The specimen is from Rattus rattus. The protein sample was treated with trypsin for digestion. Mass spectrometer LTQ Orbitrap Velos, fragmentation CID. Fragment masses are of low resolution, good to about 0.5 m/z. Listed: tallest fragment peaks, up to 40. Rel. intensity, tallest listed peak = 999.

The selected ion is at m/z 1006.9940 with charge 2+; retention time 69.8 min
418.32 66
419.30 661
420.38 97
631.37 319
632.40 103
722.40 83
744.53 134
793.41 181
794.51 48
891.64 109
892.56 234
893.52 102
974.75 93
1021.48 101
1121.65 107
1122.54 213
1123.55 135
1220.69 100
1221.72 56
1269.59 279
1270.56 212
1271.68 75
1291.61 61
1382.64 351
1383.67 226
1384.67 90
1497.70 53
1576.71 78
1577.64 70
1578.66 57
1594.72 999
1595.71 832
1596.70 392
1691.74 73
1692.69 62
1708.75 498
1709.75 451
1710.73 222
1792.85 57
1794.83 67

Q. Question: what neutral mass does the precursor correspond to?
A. 2011.973 Da, found by subtracting 1.00728 from the m/z and multiplying the difference by 2.

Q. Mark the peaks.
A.
722.40	y5
793.41	y6
892.56	y7
1021.48	y8
1122.54	y9
1269.59	y10
1382.64	y11
1497.70	y12
1594.72	y13
419.30	b1
631.37	b3
744.53	b4
891.64	b5
1121.65	b7
1220.69	b8
1291.61	b9
1576.71	y13-H2O
1708.75	b12-NH3
420.38	b1 iso1
632.40	b3 iso1
794.51	y6 iso1
893.52	y7 iso1
1123.55	y9 iso1
1221.72	b8 iso1
1270.56	y10 iso1
1383.67	y11 iso1
1577.64	y13-H2O iso1
1595.71	y13 iso1
1709.75	b12-NH3 iso1

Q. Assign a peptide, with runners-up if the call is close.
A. [iTRAQ8plex]-NPDIFTEVANC[Carbamidomethyl]C[Carbamidomethyl]IR, 99%

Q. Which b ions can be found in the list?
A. b1, b3, b4, b5, b7, b8 and b9.